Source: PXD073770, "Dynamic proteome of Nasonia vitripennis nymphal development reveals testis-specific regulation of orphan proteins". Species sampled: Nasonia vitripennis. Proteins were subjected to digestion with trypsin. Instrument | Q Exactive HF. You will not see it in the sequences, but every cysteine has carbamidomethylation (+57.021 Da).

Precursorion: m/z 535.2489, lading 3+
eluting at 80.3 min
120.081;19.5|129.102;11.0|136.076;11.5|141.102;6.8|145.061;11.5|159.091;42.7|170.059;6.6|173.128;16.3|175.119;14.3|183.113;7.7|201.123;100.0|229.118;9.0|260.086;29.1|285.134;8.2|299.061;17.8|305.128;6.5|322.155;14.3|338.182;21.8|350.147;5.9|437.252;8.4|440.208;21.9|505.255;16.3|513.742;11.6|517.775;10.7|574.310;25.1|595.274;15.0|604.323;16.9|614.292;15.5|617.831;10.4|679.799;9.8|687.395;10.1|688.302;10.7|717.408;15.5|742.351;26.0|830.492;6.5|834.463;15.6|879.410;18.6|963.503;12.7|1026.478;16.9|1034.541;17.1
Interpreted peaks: 175.119 -> y_1 +R | 338.182 -> y_2 +Y | 614.292 -> y_4 +FE | 742.351 -> y_5 +Q | 879.410 -> y_6 +H | 440.208 -> y_6++ | 1026.478 -> y_7 +F | 513.742 -> y_7++ | 595.274 -> y_8++ +Y | 229.118 -> b_2 +DL | 679.799 -> y_9-NH3++ | 201.123 -> a_2 | 285.134 -> FH internal | 322.155 -> WY-CO internal | 350.147 -> WY internal | 120.081 -> immonium F | 136.076 -> immonium Y | 159.091 -> immonium W
Sequence: DLWYFHQFEYR
Reliability: near certain
PTMs: none
Formula: C79H98N18O19
Theoretical neutral mass: 1602.7256 Da
Share of listed intensity explained: 57%
Bonds covered: 8 of 10
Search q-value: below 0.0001
Probable second peptide in the scan: ETVACDVLLVCIGR, charge 3, m/z 535.61; its peaks: 505.255 -> y_4 | 604.323 -> y_5 | 717.408 -> y_6 | 830.492 -> y_7